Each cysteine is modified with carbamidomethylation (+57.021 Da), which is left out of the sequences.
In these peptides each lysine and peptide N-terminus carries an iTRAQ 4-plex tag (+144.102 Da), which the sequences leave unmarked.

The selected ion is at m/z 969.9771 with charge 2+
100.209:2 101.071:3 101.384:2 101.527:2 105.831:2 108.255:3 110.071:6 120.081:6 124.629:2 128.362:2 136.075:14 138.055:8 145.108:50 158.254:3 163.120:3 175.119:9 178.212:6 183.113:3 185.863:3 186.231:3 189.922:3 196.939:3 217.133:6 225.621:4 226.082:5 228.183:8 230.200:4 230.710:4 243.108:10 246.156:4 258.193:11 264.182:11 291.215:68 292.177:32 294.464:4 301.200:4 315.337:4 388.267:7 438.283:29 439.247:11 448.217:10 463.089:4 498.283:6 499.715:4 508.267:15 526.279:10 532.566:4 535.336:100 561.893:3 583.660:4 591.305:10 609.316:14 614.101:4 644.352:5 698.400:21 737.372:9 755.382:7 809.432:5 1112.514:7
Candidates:
* FFSTQNQDEYPFK (secure)
Mods: only the fixed ones | Calculated mass: 1937.9403 Da | Mass error: -0.3 ppm | Share of listed intensity explained: 71% | Protein: Stabilizer of axonemal microtubules 5 (Saxo5, G3XA23) | Protein positions: 440-452 | Organism: Mus musculus
Labelled peaks:
535.336 y3
291.215 y1
145.108 cleaved tag
292.177 b1
438.283 y2
698.400 y4
508.267 b3-H2O
136.075 immonium Y
609.316 b4-H2O
264.182 a1
439.247 b2
243.108 internal QN
526.279 b3
737.372 b5-H2O
1112.514 b8
755.382 b5
120.081 immonium F
498.283 a3
809.432 y5-H2O
101.071 immonium Q

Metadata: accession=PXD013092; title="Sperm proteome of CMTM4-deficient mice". The sample was sourced from Mus musculus. Cleavage enzyme: trypsin. Mass spectrometer: Q Exactive.